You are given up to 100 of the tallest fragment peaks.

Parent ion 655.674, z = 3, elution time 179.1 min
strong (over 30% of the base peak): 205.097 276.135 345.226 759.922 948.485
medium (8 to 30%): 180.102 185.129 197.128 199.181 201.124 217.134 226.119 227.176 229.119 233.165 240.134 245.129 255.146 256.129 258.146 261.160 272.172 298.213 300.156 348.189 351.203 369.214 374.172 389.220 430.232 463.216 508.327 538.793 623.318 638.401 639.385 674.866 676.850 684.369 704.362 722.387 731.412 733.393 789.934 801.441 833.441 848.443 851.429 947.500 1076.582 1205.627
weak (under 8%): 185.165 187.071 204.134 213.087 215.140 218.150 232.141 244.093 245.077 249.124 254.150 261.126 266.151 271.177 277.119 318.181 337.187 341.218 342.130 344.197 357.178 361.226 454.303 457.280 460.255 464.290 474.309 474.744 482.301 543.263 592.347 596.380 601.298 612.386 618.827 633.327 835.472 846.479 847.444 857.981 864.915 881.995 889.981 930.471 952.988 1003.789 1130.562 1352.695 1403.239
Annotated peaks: {"232.141": "y2 +GR", "345.226": "y3 +L", "460.255": "y4 +D", "623.318": "y5 +Y", "722.387": "y6 +V", "835.472": "y7 +L", "674.866": "y11++", "731.412": "y12++ +I", "759.922": "y13++ +G", "833.441": "y14++ +M[Oxidation]", "889.981": "y15++ +L", "947.500": "y16++ +D", "187.071": "b2 +AD", "300.156": "b3 +L", "1130.562": "b10", "801.441": "y14-CH4SO++", "857.981": "y15-CH4SO++"}
Ranked matches:
  ADLM[Oxidation]GIIREDLVYDLGR (confidence 99%)
Modifications: oxidation on M4
Calculated monoisotopic mass: 1964.0037 Da
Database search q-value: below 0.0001
Protein: Adenylylsulfate reductase, alpha subunit (apsA, Q8KE27)
Location: 89-105
Measured neutral mass: 1964.000 Da

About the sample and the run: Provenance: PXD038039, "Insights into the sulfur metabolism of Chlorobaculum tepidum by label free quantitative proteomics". Material from Chlorobaculum tepidum TLS was analysed. Conditions of this sample: material: whole cell lysate; time: 40 hours post incubation. Enzymatic digestion was performed using trypsin. Spectra were acquired by HCD fragmentation.